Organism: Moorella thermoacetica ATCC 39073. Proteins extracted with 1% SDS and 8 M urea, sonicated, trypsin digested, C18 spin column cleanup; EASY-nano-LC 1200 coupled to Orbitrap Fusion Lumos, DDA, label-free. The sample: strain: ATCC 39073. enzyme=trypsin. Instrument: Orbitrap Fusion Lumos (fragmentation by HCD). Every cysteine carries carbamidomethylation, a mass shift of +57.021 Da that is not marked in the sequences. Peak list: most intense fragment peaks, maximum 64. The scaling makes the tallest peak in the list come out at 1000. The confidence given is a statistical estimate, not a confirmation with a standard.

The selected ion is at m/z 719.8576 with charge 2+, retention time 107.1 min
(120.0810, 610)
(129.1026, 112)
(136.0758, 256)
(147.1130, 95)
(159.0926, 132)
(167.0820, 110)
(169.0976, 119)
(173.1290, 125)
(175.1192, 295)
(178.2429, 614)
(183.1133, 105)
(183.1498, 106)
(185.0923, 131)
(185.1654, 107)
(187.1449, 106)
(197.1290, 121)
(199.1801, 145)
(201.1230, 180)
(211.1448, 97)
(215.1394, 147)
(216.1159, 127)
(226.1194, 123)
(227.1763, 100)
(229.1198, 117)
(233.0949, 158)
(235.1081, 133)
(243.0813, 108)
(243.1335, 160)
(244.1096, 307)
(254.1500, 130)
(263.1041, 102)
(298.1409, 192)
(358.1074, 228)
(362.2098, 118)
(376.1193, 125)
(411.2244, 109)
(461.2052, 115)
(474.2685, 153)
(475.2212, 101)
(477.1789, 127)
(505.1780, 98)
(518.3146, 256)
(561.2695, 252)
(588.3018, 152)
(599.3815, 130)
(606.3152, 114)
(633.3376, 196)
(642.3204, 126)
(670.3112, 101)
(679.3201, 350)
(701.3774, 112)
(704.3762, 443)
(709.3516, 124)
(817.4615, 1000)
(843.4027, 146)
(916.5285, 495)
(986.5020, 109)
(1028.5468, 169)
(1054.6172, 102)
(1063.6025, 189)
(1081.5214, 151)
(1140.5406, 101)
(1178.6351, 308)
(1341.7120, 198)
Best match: EMDFVLADVLMR
ID confidence: 99%
Mods: none; Elemental formula: C63H103N15O19S2; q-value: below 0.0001; Species: Moorella thermoacetica; Neutral mass: 1437.701 Da
Labelled peaks: 120.08 [immonium F], 175.12 [y1], 233.09 [a2], 243.08 [b2-H2O], 358.11 [b3-H2O], 376.12 [b3], 505.18 [b4-H2O], 518.31 [y4], 633.34 [y5], 704.38 [y6], 817.46 [y7], 916.53 [y8], 1063.60 [y9], 1178.64 [y10]